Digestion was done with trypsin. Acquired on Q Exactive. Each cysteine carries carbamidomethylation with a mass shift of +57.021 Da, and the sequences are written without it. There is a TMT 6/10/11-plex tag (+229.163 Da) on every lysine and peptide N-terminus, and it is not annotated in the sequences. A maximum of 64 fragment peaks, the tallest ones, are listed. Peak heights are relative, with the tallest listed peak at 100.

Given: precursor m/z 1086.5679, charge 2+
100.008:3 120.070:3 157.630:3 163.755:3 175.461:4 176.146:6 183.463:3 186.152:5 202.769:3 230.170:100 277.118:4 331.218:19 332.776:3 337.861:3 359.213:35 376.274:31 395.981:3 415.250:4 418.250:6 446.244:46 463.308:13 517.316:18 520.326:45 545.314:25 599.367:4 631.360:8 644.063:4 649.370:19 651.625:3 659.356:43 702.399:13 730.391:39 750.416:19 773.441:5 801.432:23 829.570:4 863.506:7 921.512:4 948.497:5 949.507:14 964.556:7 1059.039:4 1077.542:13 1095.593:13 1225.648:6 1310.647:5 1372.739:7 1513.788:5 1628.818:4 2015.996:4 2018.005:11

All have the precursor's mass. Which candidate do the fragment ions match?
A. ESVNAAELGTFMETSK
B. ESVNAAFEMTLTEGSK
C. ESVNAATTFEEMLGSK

ESVNAAFEMTLTEGSK, labeled B. The number of matched b and y ions is 9 for A, 17 for B and 10 for C.

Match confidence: 0.99
Assigned peaks:
tag ion: 230.170
b2: 446.244
y3: 520.326
b4: 659.356
b5: 730.391
b1: 359.213
y1: 376.274
b3: 545.314
b6: 801.432
y4: 649.370
y5: 750.416
a1: 331.218
a3: 517.316
a5: 702.399
b8: 1077.542
y8: 1095.593
y2: 463.308
y4-H2O: 631.360
y7: 964.556
y6: 863.506
a2: 418.250
b7: 948.497
y12: 1513.788
int(FE): 277.118